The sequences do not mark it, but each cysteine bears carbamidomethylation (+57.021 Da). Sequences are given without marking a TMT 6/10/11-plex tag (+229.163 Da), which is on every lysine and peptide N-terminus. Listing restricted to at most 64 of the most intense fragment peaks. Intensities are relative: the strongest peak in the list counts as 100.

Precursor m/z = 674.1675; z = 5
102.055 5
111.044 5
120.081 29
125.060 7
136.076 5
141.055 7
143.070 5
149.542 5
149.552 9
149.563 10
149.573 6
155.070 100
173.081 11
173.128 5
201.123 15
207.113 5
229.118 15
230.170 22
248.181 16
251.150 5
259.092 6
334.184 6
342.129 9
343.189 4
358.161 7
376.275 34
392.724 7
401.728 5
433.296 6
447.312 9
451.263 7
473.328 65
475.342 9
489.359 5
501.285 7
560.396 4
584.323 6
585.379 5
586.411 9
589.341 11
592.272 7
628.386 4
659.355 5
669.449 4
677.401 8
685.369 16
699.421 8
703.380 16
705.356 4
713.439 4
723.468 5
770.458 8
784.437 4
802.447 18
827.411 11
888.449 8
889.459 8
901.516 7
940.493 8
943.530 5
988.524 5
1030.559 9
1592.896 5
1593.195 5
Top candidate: AAETTVVEVEEIVDIGSFAPEDIHIPK
Certainty: strong
Next best: -
Modified residues: only the fixed ones | Chemical formula: C146[13C]8H246N32[15N]2O49 | Intensity explained: 42% | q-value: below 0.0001 | Precursor neutral mass: 3365.801 Da
Peak labels:
102.055 5 imm(E)
111.044 5 n/a
120.081 29 imm(F)
125.060 7 n/a
136.076 5 n/a
141.055 7 n/a
143.070 5 n/a
149.542 5 n/a
149.552 9 n/a
149.563 10 n/a
149.573 6 n/a
155.070 100 n/a
173.081 11 n/a
173.128 5 n/a
201.123 15 n/a
207.113 5 n/a
229.118 15 n/a
230.170 22 cleaved tag
248.181 16 n/a
251.150 5 n/a
259.092 6 n/a
334.184 6 n/a
342.129 9 int PED
343.189 4 n/a
358.161 7 int EVE
376.275 34 y1+
392.724 7 n/a
401.728 5 n/a
433.296 6 n/a
447.312 9 n/a
451.263 7 n/a
473.328 65 y2+
475.342 9 n/a
489.359 5 n/a
501.285 7 b3+
560.396 4 n/a
584.323 6 b4-H2O+
585.379 5 n/a
586.411 9 y3+
589.341 11 y8++
592.272 7 int PEDIH
628.386 4 n/a
659.355 5 n/a
669.449 4 n/a
677.401 8 n/a
685.369 16 b5-H2O+
699.421 8 n/a
703.380 16 b5+
705.356 4 int PEDIHI
713.439 4 n/a
723.468 5 y4+
770.458 8 n/a
784.437 4 b6-H2O+
802.447 18 b6+
827.411 11 n/a
888.449 8 n/a
889.459 8 n/a
901.516 7 b7+
940.493 8 n/a
943.530 5 n/a
988.524 5 n/a
1030.559 9 b8+
1592.896 5 n/a
1593.195 5 n/a

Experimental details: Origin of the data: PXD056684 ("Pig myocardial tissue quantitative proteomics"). Species: Sus scrofa domesticus. Myocardial proteins were digested with trypsin on 30K filters and labelled with TMT10plex. Peptides were separated on a 50 cm C18 nano-column with a 300 min gradient and analysed on an Orbitrap Fusion by DDA with HCD fragmentation. Digest: trypsin. Peptides were fragmented with HCD and the spectra were recorded on Orbitrap Fusion.